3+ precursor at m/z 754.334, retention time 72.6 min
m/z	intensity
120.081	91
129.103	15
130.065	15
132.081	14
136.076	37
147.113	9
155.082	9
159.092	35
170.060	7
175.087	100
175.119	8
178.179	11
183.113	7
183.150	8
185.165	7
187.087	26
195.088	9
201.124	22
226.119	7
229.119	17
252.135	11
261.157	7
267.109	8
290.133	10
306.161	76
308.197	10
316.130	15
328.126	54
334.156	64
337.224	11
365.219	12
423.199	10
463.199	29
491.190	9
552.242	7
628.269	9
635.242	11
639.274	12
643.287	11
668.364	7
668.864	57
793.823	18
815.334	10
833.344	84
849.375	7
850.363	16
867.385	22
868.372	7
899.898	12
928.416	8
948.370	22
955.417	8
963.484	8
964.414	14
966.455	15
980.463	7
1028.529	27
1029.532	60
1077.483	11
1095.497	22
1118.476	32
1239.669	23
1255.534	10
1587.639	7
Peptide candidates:
* FWEVISDEHGIDPTGSYHGD (99%)
Theoretical neutral mass: 2259.9709 Da | Bond coverage: 11 of 19 | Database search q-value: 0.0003 | Termini: one end was not made by the enzyme
Interpreted peaks: 120.081 (immonium F), 136.076 (immonium Y), 159.092 (immonium W), 183.113 (internal IS-18), 195.088 (internal HG), 201.124 (internal IS), 229.119 (internal EV), 267.109 (internal EH), 306.161 (a2), 316.130 (internal WE), 328.126 (y3), 334.156 (b2), 423.199 (internal HGID), 463.199 (b3), 491.190 (y4), 628.269 (y12^2), 635.242 (y6), 643.287 (y18^3), 793.823 (y15^2), 815.334 (y8-18), 833.344 (y8), 850.363 (y16^2), 899.898 (y17^2), 948.370 (y9), 955.417 (y18-18^2), 964.414 (y18^2), 1118.476 (y11), 1255.534 (y12)

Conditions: Experimental condition: organism: Mus musculus; material: brain; treatment: sialidase. The digestion used trypsin. Which instrument and fragmentation? Orbitrap Fusion Lumos and HCD.